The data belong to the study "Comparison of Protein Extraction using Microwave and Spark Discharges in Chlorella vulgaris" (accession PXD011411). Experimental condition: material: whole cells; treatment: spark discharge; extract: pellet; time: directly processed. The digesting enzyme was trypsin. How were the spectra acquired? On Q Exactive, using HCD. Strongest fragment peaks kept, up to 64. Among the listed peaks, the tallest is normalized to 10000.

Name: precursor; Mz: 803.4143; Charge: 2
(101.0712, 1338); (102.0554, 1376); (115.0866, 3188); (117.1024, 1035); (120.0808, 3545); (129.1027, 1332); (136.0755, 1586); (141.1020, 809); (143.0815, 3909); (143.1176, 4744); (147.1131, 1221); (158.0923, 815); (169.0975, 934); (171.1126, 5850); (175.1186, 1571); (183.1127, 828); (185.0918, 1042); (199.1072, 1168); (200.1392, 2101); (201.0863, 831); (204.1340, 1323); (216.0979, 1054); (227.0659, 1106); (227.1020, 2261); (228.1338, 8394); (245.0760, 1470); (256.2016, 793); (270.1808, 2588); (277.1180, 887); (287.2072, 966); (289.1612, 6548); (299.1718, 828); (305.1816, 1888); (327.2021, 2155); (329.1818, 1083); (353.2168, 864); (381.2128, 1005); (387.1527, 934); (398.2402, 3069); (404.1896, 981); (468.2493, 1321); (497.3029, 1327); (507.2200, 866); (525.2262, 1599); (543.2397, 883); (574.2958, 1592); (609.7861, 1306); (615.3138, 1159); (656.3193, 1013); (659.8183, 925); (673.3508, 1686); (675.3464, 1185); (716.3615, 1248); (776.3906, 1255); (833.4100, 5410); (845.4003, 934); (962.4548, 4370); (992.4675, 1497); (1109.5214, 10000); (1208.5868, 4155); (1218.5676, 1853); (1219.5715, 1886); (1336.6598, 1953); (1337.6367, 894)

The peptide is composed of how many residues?
The peptide has 15 residues.

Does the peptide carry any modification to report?
The answer is no.

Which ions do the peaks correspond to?
175.12 y1 +R | 289.16 y2 +N | 404.19 y3 +D | 574.30 y5 +GI | 675.35 y6 +T | 776.39 y7 +T | 833.41 y8 +G | 962.45 y9 +E | 1109.52 y10 +F | 1208.59 y11 +V | 1336.66 y12 +Q | 171.11 b2 +AV | 270.18 b3 +V | 398.24 b4 +Q | 497.30 b5 +V | 158.09 y1-17 | 659.82 y12-18^2 | 381.21 b4-17 | 143.12 a2 | 200.14 internal VQ-28 | 228.13 internal VQ | 277.12 internal FE | 327.20 internal VVQ | 101.07 immonium Q | 102.06 immonium E | 120.08 immonium F

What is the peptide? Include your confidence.
1) AVVQVFEGTTGIDNR (prob. 0.99)